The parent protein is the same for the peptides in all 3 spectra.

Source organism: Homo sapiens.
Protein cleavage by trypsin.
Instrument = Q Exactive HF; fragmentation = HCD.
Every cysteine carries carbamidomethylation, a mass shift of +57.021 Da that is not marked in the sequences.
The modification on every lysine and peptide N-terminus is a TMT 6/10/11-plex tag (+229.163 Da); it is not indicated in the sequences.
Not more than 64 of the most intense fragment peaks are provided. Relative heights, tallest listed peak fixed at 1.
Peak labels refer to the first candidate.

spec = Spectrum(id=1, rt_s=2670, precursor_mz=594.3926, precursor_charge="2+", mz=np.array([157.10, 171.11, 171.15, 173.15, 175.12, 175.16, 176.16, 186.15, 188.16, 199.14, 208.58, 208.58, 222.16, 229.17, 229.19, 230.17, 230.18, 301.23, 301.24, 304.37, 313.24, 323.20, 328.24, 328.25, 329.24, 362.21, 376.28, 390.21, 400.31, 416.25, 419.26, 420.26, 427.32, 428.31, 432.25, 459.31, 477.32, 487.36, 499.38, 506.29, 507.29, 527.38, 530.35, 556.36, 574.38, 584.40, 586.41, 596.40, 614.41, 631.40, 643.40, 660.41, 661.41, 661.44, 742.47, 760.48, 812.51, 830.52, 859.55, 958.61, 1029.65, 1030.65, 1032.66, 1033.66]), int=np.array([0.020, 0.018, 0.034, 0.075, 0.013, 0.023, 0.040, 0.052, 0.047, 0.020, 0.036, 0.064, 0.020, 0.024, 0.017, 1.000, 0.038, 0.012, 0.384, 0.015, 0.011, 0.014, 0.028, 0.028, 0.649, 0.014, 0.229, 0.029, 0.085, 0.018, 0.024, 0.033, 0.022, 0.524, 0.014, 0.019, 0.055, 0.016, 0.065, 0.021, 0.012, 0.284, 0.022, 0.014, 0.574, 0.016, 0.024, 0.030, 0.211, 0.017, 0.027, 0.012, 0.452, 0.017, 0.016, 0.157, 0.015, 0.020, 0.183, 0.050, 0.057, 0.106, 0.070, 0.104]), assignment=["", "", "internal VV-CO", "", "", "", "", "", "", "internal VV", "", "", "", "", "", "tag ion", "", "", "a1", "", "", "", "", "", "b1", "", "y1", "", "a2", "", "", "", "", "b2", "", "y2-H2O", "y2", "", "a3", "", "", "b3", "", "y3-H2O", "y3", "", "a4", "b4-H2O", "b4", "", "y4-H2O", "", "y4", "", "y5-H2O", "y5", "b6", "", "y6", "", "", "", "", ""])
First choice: VVVSPTK
Match confidence: high
Next best: n/a

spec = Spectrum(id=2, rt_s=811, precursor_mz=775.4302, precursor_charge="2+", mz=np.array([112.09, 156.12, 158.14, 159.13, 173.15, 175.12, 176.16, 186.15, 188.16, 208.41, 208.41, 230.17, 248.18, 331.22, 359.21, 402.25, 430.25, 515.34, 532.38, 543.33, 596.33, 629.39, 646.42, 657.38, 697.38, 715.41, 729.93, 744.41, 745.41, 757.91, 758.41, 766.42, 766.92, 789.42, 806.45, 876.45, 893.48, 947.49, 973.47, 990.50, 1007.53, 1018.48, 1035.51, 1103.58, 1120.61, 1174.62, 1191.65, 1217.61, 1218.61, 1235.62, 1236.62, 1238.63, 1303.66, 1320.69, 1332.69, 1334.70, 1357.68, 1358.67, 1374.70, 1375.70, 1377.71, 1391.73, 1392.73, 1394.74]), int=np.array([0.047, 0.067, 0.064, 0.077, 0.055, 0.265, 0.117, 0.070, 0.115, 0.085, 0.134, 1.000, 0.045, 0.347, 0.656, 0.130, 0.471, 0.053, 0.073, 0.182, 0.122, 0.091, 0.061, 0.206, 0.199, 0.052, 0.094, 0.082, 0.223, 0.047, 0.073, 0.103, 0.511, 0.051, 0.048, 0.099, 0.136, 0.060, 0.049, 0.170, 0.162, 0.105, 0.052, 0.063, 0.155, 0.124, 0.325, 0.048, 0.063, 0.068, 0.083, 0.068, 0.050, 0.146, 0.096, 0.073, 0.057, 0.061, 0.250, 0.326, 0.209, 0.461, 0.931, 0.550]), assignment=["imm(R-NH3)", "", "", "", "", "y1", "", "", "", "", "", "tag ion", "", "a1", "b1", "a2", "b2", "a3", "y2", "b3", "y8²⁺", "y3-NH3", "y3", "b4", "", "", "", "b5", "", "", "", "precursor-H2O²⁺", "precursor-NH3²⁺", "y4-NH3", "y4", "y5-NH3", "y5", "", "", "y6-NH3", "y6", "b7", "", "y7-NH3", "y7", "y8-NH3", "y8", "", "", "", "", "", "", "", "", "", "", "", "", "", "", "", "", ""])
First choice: EALNSCNKR
Match confidence: high
Next best: n/a

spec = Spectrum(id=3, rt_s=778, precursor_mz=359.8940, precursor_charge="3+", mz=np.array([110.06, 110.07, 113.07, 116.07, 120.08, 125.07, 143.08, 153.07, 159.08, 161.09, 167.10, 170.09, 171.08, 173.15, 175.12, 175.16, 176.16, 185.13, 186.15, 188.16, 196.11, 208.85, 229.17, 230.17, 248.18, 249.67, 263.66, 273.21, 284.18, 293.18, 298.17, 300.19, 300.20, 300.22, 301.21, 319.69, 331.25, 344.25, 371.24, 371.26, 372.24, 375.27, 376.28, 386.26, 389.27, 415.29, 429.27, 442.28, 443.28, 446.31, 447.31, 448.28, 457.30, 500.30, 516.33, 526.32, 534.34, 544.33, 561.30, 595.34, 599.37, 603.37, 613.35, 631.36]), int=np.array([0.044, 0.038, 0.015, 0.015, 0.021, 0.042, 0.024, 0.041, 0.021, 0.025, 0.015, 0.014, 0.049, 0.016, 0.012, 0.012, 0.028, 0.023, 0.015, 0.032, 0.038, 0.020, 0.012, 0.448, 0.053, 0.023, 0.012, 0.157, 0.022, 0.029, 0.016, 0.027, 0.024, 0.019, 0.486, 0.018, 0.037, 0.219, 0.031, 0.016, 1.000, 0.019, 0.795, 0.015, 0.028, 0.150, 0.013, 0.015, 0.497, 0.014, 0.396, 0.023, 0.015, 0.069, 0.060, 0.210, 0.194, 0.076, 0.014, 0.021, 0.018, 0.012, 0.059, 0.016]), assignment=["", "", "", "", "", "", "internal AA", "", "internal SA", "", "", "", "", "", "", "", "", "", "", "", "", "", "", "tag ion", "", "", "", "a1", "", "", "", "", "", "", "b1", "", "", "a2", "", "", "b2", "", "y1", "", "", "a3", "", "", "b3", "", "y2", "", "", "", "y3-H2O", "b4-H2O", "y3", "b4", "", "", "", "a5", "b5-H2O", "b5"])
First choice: AAATSAK
Match confidence: high
Next best: n/a

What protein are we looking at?
Nucleolin (NCL, P19338).

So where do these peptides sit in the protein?
AAATSAK (56-62), VVVSPTK (64-70), EALNSCNKR (538-546).

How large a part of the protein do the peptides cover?
Coverage: 23 of 710 residues, 3%.